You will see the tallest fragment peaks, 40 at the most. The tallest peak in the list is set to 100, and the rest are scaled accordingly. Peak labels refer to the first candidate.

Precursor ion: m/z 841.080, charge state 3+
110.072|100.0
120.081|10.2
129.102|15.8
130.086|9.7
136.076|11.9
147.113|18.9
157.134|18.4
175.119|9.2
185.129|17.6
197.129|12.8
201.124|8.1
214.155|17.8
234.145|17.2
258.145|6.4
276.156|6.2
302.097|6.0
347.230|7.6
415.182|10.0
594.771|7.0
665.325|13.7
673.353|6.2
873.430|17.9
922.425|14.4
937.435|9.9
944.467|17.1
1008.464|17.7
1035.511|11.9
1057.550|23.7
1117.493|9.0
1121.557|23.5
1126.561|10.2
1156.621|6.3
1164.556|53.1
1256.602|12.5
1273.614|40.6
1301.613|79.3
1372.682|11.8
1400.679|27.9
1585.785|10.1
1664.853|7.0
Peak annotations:
147.113: y1
234.145: y2
347.230: y3
937.435: y8
1008.464: y9
1121.557: y10
185.129: b2
415.182: b4
665.325: b6
922.425: b8
1035.511: b9
1164.556: b10
1301.613: b11
1400.679: b12
129.102: y1-H2O
130.086: y1-NH3
673.353: y6-CH4SO
873.430: y8-CH4SO
944.467: y9-CH4SO
1057.550: y10-CH4SO
1156.621: y11-CH4SO
1664.853: y15-CH4SO
157.134: a2
1273.614: a11
1372.682: a12
201.124: internal LS
302.097: internal ADD
110.072: Imm-H
Candidate sequences: {"LADDLHQELEHVLAAEM[+15.9949]NELSK": 0.99}
Formula: C107H173N29O39S | Monoisotopic mass: 2520.2166 Da | Explained intensity: 83% | Measured neutral mass: 2520.218 Da

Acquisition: Organisms in this study: Spodoptera frugiperda and Trichoplusia ni. Protease used: trypsin. These are deconvoluted peaks, so an ion of higher charge, the precursor included, can appear at its 1+ m/z.